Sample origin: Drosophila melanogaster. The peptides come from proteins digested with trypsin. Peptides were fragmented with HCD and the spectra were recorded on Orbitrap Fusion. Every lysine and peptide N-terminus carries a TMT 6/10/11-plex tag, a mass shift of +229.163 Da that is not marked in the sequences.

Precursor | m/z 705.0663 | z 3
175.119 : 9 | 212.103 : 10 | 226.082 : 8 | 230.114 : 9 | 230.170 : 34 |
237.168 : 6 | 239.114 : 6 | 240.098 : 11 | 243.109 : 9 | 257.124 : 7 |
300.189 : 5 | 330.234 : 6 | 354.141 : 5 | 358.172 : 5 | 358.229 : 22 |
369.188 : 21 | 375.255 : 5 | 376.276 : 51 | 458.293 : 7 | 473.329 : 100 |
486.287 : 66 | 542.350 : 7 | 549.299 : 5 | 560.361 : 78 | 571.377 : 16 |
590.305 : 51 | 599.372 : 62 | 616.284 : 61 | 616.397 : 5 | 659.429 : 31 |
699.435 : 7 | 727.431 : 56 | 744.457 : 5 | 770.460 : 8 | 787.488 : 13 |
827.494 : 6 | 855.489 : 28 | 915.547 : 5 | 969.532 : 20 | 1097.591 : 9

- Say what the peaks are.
  y1 +K = 376.276 | y2 +P = 473.329 | y2 2+ = 237.168 | y3 +S = 560.361 | y4 +V = 659.429 | y5 +Q = 787.488 | y6 +Q = 915.547 | b1 +Q = 358.229 | b2 +Q = 486.287 | b3 +I = 599.372 | b4 +Q = 727.431 | b5 +Q = 855.489 | b6 +N = 969.532 | b7 +Q = 1097.591 | y3-H2O = 542.350 | y5-NH3 = 770.460 | a1 = 330.234 | a2 = 458.293 | a3 = 571.377 | a4 = 699.435 | a5 = 827.494 | internal QT-H2O = 212.103 | internal QT = 230.114 | internal QN = 243.109 | internal QQ = 257.124 | internal QTQ = 358.172 | tag ion = 230.170

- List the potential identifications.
  QQIQQNQTQQVSPK - 99%

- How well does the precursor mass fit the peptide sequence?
  The calculated m/z is 705.0637, so the error is +3.7 ppm.